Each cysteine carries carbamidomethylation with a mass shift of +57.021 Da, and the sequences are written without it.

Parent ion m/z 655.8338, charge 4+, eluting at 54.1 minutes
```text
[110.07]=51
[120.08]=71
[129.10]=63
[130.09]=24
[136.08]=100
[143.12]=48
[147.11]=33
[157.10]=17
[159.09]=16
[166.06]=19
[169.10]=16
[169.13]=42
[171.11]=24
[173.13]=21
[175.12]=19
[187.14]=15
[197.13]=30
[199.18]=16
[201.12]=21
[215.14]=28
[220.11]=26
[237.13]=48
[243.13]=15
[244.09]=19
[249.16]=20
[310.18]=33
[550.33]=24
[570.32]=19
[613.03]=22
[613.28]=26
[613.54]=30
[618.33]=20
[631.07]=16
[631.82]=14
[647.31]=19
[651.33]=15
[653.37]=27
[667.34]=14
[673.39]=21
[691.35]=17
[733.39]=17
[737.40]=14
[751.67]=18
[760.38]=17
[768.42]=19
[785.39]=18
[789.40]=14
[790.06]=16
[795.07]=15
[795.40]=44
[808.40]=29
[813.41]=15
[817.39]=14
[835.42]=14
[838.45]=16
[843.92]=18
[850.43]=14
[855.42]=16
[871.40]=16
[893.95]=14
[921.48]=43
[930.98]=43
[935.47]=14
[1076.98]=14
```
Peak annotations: [(110.07, "immonium H"), (120.08, "immonium F"), (129.10, "y1-H2O"), (130.09, "y1-NH3"), (136.08, "immonium Y"), (147.11, "y1"), (159.09, "immonium W"), (237.13, "b2"), (310.18, "y2"), (570.32, "y4"), (651.33, "p-NH3(4+)"), (667.34, "b11-H2O(2+)"), (733.39, "y5"), (785.39, "b13(2+)"), (795.07, "y19(3+)"), (795.40, "y19(3+)+i"), (817.39, "y13-NH3(2+)"), (921.48, "y7"), (930.98, "y15(2+)"), (935.47, "b16-NH3(2+)")]
Sequence: VHWAQHPLRPEFAESTYFLYK picked at isotope +1
P(correct): 0.90
Mods: none; Monoisotopic mass: 2618.3070 Da; Explained intensity: 44%; Cleavages seen: 8 of 20; Source protein: ER degradation-enhancing alpha-mannosidase-like protein 3 (EDEM3, Q9BZQ6); Residues: 395-415; Taxon: Homo sapiens

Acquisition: Source species: Homo sapiens. Enzyme used for proteolysis: trypsin. Which fragmentation method? HCD.